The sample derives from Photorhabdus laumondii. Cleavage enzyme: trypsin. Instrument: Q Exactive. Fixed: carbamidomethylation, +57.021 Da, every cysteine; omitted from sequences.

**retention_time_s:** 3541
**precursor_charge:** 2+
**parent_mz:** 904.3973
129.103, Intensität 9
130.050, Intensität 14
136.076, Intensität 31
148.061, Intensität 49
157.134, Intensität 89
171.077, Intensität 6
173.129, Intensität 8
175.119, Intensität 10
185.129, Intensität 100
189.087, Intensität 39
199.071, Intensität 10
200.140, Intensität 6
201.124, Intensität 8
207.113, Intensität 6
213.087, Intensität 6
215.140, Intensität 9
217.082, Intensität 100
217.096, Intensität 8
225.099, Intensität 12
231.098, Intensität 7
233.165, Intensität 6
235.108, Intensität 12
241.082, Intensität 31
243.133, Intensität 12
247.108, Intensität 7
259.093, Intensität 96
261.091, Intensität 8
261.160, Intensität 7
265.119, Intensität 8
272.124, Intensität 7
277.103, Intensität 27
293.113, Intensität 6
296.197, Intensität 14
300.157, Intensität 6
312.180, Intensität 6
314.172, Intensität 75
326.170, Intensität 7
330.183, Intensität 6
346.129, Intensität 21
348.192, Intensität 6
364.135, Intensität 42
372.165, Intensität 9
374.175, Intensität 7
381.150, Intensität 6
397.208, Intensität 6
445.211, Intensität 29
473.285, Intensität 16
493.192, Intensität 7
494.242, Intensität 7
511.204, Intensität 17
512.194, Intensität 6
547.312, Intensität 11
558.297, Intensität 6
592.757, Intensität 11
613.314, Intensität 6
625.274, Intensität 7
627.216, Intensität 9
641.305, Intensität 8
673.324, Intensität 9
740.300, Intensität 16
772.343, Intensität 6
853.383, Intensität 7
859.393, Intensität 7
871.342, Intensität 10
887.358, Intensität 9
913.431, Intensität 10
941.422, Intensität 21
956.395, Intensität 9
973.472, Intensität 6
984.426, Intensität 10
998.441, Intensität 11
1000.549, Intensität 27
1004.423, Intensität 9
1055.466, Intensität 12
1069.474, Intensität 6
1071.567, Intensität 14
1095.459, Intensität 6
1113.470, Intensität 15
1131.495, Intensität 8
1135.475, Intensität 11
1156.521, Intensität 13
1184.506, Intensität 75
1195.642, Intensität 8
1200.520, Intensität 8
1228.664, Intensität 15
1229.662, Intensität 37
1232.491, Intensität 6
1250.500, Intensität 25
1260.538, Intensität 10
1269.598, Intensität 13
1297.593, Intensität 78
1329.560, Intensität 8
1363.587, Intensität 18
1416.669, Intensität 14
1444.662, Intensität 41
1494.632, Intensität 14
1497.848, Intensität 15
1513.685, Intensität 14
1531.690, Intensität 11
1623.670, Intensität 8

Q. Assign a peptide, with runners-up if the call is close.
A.
  ALEMIDMHGGELFSEE (prob. 99%)

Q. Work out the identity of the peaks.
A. 148.061 y1; 277.103 y2; 364.135 y3; 511.204 y4; 1135.475 y10; 1250.500 y11; 1363.587 y12; 1494.632 y13; 1623.670 y14; 185.129 b2; 314.172 b3; 445.211 b4; 558.297 b5; 673.324 b6; 941.422 b8; 998.441 b9; 1055.466 b10; 1184.506 b11; 592.757 b11^2; 1297.593 b12; 1444.662 b13; 1531.690 b14; 130.050 y1-H2O; 259.093 y2-H2O; 346.129 y3-H2O; 493.192 y4-H2O; 1232.491 y11-H2O; 1513.685 b14-H2O; 157.134 a2; 913.431 a8; 1156.521 a11; 1269.598 a12; 1416.669 a13; 189.087 int(SE-CO); 199.071 int(SE-H2O); 207.113 int(FS-CO); 215.140 int(LE-CO); 217.082 int(SE); 217.096 int(FS-H2O); 233.165 int(LF-CO); 235.108 int(FS); 243.133 int(LE); 261.091 int(EM); 261.160 int(LF); 300.157 int(GEL); 330.183 int(LFS-H2O); 348.192 int(LFS); 374.175 int(LEM); 381.150 int(HGGE)

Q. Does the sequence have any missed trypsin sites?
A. No.

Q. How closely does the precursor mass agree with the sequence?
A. A theoretical m/z of 904.3975 puts the error at -0.2 ppm.

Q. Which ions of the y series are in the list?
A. y1, y2, y3, y4, y10, y11, y12, y13 and y14.

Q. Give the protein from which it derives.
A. Cell shape-determining protein MreB (mreB, A0A6L9JXA7), residues 332 to 347.